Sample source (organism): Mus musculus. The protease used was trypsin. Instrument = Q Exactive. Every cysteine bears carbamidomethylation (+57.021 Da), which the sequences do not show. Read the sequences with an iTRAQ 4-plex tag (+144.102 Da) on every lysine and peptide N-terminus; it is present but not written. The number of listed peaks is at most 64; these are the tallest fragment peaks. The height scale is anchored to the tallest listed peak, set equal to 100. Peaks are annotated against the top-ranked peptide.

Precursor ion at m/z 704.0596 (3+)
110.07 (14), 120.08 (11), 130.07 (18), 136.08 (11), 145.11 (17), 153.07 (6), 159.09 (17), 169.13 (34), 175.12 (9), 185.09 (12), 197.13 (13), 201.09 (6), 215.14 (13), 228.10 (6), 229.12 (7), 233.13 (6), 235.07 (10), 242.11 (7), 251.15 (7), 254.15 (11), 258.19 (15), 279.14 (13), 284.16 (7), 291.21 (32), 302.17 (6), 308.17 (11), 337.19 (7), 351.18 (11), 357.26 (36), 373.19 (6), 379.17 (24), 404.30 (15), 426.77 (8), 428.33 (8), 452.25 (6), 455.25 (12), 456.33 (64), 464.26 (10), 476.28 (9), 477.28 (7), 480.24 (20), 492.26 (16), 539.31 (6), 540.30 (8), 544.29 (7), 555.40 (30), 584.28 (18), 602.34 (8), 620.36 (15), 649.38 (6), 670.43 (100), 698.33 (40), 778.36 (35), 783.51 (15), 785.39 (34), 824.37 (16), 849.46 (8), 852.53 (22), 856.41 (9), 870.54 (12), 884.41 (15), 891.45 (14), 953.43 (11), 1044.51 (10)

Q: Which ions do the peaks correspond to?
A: y5 at 544.29 | y8 at 785.39 | y11 at 1044.51 | b1 at 258.19 | b2 at 357.26 | b3 at 456.33 | b4 at 555.40 | b5 at 670.43 | b6 at 783.51 | b7 at 870.54 | b7-H2O at 852.53 | a3 at 428.33 | int(PGS) at 242.11 | int(PVG) at 254.15 | int(SPV) at 284.16 | int(HIG) at 308.17 | int(PGSH) at 379.17 | int(PGSHI) at 492.26 | imm. H at 110.07 | imm. F at 120.08 | cleaved tag at 145.11

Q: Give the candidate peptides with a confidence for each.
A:
  LVVVDISPVGTTPGSHIGAF: 0.99

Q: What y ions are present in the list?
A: y5, y8 and y11.

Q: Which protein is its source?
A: sn-1-specific diacylglycerol lipase ABHD11 (Abhd11, Q8K4F5), residues 153 to 172.

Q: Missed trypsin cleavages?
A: No, none.

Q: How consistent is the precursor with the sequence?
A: The m/z calculates to 704.0603, so the error is -1.1 ppm.